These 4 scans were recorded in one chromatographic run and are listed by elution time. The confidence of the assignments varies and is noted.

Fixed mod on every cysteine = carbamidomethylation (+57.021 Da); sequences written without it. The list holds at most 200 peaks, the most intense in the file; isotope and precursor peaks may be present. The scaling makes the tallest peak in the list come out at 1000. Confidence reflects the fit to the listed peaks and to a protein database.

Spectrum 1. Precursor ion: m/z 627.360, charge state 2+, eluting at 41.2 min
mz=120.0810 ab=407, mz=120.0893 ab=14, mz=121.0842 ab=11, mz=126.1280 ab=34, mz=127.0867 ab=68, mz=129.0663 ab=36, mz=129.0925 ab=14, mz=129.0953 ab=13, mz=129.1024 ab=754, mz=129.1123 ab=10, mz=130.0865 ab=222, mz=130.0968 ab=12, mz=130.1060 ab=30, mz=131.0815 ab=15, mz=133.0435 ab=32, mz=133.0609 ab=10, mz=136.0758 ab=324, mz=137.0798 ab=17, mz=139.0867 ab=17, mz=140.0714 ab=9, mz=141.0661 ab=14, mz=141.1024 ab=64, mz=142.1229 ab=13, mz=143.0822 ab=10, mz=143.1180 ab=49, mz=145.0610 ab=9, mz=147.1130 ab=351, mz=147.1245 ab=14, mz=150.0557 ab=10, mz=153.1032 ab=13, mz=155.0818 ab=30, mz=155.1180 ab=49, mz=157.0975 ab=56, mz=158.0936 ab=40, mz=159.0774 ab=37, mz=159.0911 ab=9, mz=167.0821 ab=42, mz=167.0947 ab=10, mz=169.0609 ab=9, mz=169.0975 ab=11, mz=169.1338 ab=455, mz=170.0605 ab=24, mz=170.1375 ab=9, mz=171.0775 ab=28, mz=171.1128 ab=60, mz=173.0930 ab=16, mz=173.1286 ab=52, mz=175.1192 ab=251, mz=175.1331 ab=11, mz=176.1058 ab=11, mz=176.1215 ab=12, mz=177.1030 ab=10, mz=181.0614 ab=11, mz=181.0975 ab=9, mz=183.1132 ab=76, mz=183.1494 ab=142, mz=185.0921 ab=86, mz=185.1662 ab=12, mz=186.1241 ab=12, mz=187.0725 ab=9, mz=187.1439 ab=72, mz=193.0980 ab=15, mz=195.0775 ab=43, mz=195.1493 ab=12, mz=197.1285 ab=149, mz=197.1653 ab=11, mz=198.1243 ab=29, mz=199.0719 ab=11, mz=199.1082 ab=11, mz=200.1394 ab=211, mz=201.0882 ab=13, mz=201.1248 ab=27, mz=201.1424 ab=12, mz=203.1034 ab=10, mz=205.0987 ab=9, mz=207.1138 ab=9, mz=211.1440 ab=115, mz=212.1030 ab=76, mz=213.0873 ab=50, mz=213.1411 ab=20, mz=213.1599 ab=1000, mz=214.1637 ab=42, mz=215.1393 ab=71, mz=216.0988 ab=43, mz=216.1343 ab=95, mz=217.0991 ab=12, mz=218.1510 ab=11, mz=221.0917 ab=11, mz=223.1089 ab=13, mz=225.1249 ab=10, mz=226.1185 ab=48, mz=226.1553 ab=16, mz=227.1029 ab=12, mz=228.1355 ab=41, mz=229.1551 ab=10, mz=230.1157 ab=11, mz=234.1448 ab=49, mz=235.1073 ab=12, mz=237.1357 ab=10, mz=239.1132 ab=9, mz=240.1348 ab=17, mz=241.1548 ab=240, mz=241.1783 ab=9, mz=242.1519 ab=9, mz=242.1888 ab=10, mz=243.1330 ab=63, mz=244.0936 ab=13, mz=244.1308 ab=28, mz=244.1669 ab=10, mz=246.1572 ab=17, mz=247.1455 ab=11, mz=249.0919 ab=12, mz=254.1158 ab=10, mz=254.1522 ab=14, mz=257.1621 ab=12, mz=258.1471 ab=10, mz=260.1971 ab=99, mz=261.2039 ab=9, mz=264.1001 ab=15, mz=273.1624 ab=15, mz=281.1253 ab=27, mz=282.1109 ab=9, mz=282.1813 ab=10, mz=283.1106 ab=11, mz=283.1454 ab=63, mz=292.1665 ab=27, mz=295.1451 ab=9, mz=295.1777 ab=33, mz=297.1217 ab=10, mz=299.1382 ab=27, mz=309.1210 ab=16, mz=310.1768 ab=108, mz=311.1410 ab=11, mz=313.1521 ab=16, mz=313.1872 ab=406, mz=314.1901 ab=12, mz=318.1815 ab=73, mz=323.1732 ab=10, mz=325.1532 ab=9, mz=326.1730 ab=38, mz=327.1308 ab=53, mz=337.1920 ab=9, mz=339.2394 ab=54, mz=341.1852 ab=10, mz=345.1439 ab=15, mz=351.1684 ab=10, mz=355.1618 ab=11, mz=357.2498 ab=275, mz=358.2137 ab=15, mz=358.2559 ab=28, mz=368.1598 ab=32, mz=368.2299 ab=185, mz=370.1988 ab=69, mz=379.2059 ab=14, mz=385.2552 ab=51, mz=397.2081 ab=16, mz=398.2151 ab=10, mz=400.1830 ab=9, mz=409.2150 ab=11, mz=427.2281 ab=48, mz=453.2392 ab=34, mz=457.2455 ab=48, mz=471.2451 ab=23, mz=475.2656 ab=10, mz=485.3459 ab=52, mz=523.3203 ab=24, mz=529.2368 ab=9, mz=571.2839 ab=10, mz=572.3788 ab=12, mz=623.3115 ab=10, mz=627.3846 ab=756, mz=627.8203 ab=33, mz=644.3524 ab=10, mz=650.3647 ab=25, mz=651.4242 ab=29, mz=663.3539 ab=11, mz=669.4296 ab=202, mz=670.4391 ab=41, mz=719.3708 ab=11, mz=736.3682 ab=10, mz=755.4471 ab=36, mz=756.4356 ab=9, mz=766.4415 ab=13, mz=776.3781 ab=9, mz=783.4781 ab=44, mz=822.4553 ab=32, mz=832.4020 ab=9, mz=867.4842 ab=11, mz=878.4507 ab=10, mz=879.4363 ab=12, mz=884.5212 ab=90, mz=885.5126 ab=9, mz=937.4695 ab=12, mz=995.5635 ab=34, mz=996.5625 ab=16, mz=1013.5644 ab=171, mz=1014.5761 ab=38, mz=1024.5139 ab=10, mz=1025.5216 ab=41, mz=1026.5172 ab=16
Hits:
1) (+26)-TIETNPSKPLK [85%]
PTMs: an acetaldehyde adduct on the N-terminus
Source protein: Formate--tetrahydrofolate ligase (fhs, Q73RR6)
Taxon: Treponema denticola
Neutral mass: 1252.705 Da
Stretches of unproven order: T1-I2
Peak labels:
y1-H2O	129.1024
y1-NH3	130.0865
y1	147.1130
a2	213.1599
a2 M+1	214.1637
b2	241.1548
y2-H2O	242.1888
y2	260.1971
int PSK-H2O	295.1777
int TNP	313.1521
int PSK	313.1872
int PSK M+1	314.1901
int ETN-H2O	327.1308
y3-H2O	339.2394
int ETN	345.1439
y3	357.2498
y3 M+1	358.2559
b3	370.1988
int TNPS	400.1830
int NPSK	427.2281
b4-H2O	453.2392
b4	471.2451
y4	485.3459
y5	572.3788
y6-H2O	651.4242
y6	669.4296
y6 M+1	670.4391
y7-NH3	766.4415
y7	783.4781
y8	884.5212
y9	1013.5644
y9 M+1	1014.5761

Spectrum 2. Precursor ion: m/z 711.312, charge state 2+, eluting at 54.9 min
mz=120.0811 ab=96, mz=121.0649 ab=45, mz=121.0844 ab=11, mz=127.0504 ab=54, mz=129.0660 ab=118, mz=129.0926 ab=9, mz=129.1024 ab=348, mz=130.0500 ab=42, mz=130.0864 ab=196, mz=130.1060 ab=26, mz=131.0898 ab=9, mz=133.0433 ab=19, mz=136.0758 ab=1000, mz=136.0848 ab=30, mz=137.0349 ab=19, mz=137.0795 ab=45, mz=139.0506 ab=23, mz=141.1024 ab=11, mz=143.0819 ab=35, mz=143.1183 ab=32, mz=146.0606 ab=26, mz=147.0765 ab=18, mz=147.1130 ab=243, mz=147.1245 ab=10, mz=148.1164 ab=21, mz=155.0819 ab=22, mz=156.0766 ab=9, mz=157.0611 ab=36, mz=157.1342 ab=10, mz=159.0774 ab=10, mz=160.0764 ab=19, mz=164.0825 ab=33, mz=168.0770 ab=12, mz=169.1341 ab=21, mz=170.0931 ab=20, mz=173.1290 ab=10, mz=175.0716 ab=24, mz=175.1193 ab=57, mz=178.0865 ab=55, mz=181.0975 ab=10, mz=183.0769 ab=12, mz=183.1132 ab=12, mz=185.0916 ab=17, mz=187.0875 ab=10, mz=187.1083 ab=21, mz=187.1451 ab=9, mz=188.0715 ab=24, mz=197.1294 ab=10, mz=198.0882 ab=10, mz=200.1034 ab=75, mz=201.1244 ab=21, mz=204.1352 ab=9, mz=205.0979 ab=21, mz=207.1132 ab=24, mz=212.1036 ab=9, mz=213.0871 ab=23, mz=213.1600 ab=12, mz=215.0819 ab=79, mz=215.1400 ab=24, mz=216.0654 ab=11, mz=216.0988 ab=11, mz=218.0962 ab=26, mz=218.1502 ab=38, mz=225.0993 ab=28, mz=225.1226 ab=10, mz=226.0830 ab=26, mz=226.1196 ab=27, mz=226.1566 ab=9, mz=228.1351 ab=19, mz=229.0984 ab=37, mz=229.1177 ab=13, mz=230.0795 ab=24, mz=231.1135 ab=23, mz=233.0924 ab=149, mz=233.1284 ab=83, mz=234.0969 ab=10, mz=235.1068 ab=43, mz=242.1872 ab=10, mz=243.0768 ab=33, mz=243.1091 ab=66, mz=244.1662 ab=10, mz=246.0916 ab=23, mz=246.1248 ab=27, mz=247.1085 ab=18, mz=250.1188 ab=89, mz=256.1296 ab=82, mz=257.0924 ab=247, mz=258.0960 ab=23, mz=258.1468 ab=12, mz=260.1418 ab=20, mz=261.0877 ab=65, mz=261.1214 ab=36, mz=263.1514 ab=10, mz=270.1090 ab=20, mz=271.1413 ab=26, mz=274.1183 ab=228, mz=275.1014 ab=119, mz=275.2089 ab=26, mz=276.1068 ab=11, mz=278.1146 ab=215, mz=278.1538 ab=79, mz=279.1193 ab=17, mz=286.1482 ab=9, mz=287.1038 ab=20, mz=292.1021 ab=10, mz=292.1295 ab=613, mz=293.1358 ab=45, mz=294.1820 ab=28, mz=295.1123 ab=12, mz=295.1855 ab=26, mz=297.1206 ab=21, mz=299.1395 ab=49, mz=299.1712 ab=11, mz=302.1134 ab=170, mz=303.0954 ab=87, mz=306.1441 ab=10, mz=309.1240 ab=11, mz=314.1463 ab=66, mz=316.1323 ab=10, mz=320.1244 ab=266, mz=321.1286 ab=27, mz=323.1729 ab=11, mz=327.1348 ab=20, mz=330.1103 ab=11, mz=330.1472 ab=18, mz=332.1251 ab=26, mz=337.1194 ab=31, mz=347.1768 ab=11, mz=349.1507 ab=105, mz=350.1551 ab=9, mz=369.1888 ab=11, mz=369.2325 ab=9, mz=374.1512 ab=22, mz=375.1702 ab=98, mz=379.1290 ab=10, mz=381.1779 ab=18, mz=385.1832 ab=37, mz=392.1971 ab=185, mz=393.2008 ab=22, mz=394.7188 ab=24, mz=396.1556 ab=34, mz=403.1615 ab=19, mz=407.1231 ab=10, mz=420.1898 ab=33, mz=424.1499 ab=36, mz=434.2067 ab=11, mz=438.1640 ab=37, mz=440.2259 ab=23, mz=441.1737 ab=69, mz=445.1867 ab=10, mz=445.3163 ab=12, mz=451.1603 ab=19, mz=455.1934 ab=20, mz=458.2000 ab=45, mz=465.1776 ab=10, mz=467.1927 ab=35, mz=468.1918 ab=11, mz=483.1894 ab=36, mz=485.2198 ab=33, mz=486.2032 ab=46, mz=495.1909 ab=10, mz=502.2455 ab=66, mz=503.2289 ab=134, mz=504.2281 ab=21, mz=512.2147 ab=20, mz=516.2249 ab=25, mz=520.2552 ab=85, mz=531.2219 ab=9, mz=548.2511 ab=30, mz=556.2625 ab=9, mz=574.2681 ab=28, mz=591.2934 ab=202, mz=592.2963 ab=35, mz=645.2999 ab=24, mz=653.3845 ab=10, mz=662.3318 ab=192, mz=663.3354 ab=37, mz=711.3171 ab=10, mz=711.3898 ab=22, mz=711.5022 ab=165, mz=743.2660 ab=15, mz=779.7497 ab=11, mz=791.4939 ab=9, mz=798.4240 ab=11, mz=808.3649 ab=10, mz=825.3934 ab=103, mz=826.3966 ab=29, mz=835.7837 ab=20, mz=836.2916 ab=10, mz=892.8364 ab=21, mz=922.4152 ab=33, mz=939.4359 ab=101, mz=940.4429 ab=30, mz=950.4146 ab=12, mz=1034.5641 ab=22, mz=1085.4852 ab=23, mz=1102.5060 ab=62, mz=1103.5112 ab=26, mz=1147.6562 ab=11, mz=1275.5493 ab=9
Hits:
1) (ac)-NYYNYAAQNMK [85%]
PTMs: acetylation on the N-terminus
Formula: C63H88N16O20S
Source protein: Lipoprotein, putative (TDE_1584, Q73MC5)
Taxon: Treponema denticola
Neutral mass: 1420.609 Da
Stretches of unproven order: none
Peak labels:
a1	129.0660
y1-H2O	129.1024
y1-NH3	130.0864
y1-H2O M+1	130.1060
y1-NH3 M+1	131.0898
imm(Y)	136.0758
imm(Y) M+1	137.0795
int AA	143.0819
y1	147.1130
y1 M+1	148.1164
b1	157.0611
int AQ	200.1034
int YA-CO	207.1132
int NM-CO	218.0962
int YA	235.1068
int QN	243.1091
int NM	246.0916
int YN-CO	250.1188
y2-H2O	260.1418
int AAQ	271.1413
int YN	278.1146
y2	278.1538
int YN M+1	279.1193
a2	292.1295
a2 M+1	293.1358
int YY-CO	299.1395
b2-H2O	302.1134
b2-NH3	303.0954
int YAA	306.1441
int AQN	314.1463
b2	320.1244
b2 M+1	321.1286
int YY	327.1348
int NYA	349.1507
int NYA M+1	350.1551
int QNM	374.1512
y3-NH3	375.1702
int AAQN	385.1832
y3	392.1971
y3 M+1	393.2008
int NYAA	420.1898
int YAAQ	434.2067
int AQNM	445.1867
a3	455.1934
b3-H2O	465.1776
b3	483.1894
y4-H2O	502.2455
y4-NH3	503.2289
y4-NH3 M+1	504.2281
int YNYA	512.2147
y4	520.2552
y5-NH3	574.2681
y5	591.2934
y5 M+1	592.2963
y6-NH3	645.2999
y6	662.3318
y6 M+1	663.3354
p 2+	711.3171
b5-NH3	743.2660
y7-NH3	808.3649
y7	825.3934
y7 M+1	826.3966
y8-NH3	922.4152
y8	939.4359
y8 M+1	940.4429
y9	1102.5060
y9 M+1	1103.5112

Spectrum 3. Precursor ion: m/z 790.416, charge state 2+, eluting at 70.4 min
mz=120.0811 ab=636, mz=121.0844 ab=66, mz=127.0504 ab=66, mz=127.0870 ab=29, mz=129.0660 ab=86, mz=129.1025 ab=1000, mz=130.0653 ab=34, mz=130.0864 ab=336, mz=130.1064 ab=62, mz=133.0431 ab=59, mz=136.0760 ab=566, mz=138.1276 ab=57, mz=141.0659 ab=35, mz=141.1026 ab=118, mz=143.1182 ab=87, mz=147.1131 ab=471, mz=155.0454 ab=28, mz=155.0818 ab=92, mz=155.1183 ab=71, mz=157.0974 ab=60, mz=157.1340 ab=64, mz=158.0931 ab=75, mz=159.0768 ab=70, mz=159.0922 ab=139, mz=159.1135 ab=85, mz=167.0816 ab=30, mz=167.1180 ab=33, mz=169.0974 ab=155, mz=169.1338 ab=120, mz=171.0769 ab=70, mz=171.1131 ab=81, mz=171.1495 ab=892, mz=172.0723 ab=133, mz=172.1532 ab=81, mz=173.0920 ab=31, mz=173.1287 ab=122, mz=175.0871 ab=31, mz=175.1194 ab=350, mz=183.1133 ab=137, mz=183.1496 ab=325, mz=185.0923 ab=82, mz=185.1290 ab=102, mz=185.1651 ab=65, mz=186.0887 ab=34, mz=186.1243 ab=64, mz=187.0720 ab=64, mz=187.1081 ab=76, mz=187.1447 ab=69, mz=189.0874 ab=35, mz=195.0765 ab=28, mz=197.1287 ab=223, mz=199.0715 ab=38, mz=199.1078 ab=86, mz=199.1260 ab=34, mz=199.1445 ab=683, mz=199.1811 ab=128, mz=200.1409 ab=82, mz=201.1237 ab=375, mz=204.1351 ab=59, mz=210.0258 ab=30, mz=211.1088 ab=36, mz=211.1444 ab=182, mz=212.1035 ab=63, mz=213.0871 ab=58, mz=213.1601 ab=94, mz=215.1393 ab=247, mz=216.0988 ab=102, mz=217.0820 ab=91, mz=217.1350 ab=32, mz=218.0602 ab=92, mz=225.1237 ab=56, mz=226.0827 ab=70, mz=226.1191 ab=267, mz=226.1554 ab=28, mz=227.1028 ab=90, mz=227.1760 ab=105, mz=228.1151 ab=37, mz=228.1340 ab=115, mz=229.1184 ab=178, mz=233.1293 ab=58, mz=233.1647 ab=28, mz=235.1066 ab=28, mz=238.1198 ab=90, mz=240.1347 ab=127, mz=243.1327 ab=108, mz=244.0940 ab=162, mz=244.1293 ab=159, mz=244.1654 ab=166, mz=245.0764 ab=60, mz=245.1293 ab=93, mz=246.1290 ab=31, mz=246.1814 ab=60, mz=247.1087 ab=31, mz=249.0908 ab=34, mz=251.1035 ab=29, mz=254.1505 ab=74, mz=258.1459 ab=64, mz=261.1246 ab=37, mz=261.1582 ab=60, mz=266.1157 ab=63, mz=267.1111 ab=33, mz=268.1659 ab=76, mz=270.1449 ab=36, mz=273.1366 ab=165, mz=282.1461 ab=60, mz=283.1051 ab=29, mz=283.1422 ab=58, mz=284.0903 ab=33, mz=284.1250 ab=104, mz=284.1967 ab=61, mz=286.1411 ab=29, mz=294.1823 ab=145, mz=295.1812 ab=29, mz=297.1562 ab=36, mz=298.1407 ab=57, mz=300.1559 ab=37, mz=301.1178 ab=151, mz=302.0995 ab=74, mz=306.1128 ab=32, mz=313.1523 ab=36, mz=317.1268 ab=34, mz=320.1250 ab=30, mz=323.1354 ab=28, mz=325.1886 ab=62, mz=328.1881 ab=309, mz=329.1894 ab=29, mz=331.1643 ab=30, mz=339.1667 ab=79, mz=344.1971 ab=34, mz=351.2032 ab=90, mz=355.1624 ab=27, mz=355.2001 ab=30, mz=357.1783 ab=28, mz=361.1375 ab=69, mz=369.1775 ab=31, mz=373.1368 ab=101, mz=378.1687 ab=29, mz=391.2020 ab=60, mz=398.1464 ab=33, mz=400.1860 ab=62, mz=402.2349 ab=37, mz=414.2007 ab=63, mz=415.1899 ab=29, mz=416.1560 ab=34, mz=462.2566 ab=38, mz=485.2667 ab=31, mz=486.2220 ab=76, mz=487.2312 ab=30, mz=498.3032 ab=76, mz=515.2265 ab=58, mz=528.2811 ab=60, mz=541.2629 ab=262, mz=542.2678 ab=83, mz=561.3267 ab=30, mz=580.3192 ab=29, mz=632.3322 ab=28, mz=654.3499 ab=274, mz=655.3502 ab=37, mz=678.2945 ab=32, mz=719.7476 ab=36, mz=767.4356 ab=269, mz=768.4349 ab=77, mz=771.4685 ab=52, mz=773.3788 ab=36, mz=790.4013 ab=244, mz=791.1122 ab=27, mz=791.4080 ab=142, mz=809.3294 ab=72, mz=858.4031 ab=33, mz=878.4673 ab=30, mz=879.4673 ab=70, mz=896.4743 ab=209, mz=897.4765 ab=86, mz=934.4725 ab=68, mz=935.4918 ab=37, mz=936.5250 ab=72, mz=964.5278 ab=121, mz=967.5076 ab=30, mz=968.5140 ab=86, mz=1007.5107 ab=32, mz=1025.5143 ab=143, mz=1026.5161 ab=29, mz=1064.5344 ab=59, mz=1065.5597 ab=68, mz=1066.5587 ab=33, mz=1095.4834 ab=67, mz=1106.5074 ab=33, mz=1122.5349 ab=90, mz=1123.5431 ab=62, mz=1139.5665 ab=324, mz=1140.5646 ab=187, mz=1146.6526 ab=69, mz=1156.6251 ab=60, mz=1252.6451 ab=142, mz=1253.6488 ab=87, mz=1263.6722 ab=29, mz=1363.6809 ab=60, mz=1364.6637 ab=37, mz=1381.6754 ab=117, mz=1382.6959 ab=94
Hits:
1) VVEINEELLDAPE(-h2o)K [65%]
2) VVEINEELLD(-h2o)APEK [25%]
Source protein: Glycine cleavage system H protein (gcvH, Q73M83)
Taxon: Treponema denticola
Neutral mass: 1578.817 Da
Peak labels under the best match:
y1-H2O	129.1025
y1-NH3	130.0864
y1-H2O M+1	130.1064
y1	147.1131
a2	171.1495
a2 M+1	172.1532
b2	199.1445
y2-H2O	240.1347
y2	258.1459
int DAP	284.1250
int LDA	300.1559
b3	328.1881
b3 M+1	329.1894
int EIN-H2O	339.1667
y3	355.2001
int EIN	357.1783
int NEE	373.1368
int EINE	486.2220
y5	541.2629
y5 M+1	542.2678
y6	654.3499
y6 M+1	655.3502
y7	767.4356
y7 M+1	768.4349
y8-H2O	878.4673
y8	896.4743
y8 M+1	897.4765
y9-H2O	1007.5107
y9	1025.5143
y9 M+1	1026.5161
y10-NH3	1122.5349
y10-NH3 M+1	1123.5431
y10	1139.5665
y10 M+1	1140.5646
y11	1252.6451
y11 M+1	1253.6488
y12-H2O	1363.6809
y12-NH3	1364.6637
y12	1381.6754

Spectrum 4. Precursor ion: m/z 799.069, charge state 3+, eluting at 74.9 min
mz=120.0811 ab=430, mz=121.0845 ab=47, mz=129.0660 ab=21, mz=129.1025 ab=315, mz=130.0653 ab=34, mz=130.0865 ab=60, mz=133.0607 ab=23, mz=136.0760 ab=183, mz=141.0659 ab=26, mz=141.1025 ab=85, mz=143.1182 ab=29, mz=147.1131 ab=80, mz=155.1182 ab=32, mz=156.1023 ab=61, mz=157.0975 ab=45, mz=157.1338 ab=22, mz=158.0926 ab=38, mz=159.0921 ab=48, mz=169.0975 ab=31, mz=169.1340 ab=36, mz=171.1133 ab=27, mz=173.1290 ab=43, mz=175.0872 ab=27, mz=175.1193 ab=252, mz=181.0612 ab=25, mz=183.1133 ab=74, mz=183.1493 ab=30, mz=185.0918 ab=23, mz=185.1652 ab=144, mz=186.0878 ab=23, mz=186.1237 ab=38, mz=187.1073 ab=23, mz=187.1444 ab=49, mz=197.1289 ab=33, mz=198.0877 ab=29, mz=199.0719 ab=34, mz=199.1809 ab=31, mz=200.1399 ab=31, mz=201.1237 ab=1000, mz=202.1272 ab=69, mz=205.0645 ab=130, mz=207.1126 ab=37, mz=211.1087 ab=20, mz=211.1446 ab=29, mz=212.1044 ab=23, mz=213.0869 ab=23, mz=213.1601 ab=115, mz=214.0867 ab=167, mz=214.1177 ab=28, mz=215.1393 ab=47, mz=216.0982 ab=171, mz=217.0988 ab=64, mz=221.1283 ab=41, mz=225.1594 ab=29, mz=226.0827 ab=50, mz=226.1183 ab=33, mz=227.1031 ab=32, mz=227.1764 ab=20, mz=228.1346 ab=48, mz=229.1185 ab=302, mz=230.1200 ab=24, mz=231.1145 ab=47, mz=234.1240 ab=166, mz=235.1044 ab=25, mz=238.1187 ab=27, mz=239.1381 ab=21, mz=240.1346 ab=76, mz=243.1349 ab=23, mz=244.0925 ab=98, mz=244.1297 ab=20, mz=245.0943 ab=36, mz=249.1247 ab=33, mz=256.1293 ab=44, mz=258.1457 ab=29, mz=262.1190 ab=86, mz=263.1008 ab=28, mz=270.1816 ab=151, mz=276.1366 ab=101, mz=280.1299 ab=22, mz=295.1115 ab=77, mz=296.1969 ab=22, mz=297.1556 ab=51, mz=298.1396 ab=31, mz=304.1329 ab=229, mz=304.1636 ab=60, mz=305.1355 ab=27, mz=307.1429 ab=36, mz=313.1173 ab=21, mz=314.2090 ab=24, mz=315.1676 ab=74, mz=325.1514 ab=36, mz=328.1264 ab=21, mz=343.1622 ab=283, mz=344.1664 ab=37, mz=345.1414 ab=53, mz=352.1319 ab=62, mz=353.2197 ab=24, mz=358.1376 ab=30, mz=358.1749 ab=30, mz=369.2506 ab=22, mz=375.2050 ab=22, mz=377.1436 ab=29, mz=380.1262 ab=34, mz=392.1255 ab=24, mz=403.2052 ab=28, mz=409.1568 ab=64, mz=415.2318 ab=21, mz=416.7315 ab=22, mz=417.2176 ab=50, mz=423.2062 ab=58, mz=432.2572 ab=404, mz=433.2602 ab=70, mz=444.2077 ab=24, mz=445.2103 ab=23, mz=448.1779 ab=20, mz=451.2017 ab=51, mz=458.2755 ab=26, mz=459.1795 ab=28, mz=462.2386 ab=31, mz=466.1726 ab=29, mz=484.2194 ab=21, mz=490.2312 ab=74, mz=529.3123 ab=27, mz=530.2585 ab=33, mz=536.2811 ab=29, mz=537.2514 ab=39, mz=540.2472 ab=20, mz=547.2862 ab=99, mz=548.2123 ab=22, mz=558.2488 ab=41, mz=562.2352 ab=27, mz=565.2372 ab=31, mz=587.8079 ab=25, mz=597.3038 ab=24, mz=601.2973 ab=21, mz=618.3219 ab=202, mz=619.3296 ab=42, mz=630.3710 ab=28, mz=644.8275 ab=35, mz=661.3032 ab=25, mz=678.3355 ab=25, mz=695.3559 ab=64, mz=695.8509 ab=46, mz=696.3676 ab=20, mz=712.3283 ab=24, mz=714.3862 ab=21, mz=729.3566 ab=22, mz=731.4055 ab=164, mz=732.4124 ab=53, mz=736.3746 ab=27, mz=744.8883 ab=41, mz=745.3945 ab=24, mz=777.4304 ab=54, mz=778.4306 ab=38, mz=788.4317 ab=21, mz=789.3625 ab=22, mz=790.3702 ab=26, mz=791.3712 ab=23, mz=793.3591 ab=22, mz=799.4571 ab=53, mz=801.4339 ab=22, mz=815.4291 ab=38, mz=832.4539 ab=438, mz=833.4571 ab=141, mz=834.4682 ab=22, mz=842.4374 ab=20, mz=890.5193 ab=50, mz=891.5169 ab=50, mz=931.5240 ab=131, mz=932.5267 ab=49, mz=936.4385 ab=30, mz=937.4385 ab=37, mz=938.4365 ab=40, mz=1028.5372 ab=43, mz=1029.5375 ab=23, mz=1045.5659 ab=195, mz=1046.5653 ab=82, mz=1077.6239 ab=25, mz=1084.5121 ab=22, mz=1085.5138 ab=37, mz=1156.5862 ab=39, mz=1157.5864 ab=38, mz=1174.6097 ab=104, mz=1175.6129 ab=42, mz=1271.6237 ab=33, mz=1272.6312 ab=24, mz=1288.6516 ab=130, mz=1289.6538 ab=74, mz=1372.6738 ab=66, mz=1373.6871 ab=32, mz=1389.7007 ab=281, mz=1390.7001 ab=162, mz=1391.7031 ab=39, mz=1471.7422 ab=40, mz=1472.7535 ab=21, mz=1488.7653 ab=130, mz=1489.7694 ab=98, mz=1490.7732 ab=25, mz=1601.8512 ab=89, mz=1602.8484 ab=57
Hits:
1) DINFM(ox)GVIVTNENVTLADKER at M+1 [99%]
PTMs: oxidation on M5
Formula: C102H168N28O36S
Source protein: Glycine reductase complex proprotein GrdE2 (grdE-2, Q73KU7)
Taxon: Treponema denticola
Neutral mass: 2394.185 Da (M+1 peak)
Stretches of unproven order: D1-I2, M5-V7
Peak labels:
imm(F)	120.0811
imm(F) M+1	121.0845
int GV-CO	129.1025
int GV	157.0975
y1-NH3	158.0926
y1	175.1193
int VI-CO	185.1652
int NV-CO	186.1237
int TL-CO	187.1444
int TL-H2O	197.1289
int TN-H2O	198.0877
int IN-CO	200.1399
a2	201.1237
a2 M+1	202.1272
int M(ox)G	205.0645
b2-H2O	211.1087
int VI	213.1601
int NV	214.1177
int TL	215.1393
int TN	216.0982
int NE-H2O	226.0827
int IN	228.1346
b2	229.1185
b2 M+1	230.1200
int NF-CO	234.1240
int KE-H2O	240.1346
int NE	244.0925
int DK	244.1297
int NE M+1	245.0943
int KE	258.1457
int NF	262.1190
int GVI	270.1816
int FM(ox)	295.1115
int IVT-H2O	296.1969
int M(ox)GV	304.1329
y2	304.1636
int M(ox)GV M+1	305.1355
int IVT	314.2090
a3	315.1676
b3-H2O	325.1514
b3	343.1622
b3 M+1	344.1664
int TNE	345.1414
int FM(ox)G	352.1319
int NEN	358.1376
int GVIV	369.2506
int INF	375.2050
int NFM(ox)	409.1568
y3-NH3	415.2318
y7 2+	416.7315
int M(ox)GVI	417.2176
y3	432.2572
y3 M+1	433.2602
int VTNE	444.2077
int FM(ox)GV	451.2017
a4	462.2386
b4	490.2312
y4-NH3	530.2585
y4	547.2862
y10 2+	587.8079
y5-NH3	601.2973
y5	618.3219
y5 M+1	619.3296
y11 2+	644.8275
y12 2+	695.3559
y6-NH3	714.3862
b7-CH4SO	729.3566
y6	731.4055
y6 M+1	732.4124
y13-NH3 2+	736.3746
y13 2+	744.8883
y13 2+ M+1	745.3945
b7	793.3591
y14 2+	801.4339
y7-NH3	815.4291
y7	832.4539
y7 M+1	833.4571
b8-CH4SO	842.4374
y8	931.5240
y8 M+1	932.5267
y9-NH3	1028.5372
y9-NH3 M+1	1029.5375
y9	1045.5659
y9 M+1	1046.5653
y10	1174.6097
y10 M+1	1175.6129
y11-NH3	1271.6237
y11-NH3 M+1	1272.6312
y11	1288.6516
y11 M+1	1289.6538
y12-NH3	1372.6738
y12-NH3 M+1	1373.6871
y12	1389.7007
y12 M+1	1390.7001
y12 M+2	1391.7031
y13-NH3	1471.7422
y13-NH3 M+1	1472.7535
y13	1488.7653
y13 M+1	1489.7694
y13 M+2	1490.7732
y14	1601.8512
y14 M+1	1602.8484

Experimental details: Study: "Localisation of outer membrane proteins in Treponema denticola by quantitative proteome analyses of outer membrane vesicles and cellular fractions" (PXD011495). The material is from Treponema denticola ATCC 35405. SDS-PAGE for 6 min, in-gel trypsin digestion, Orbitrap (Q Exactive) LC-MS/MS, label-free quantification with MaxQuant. Recorded for this sample: strain: ATCC 35405. The digestion used trypsin. Instrument and fragmentation method: Q Exactive, HCD.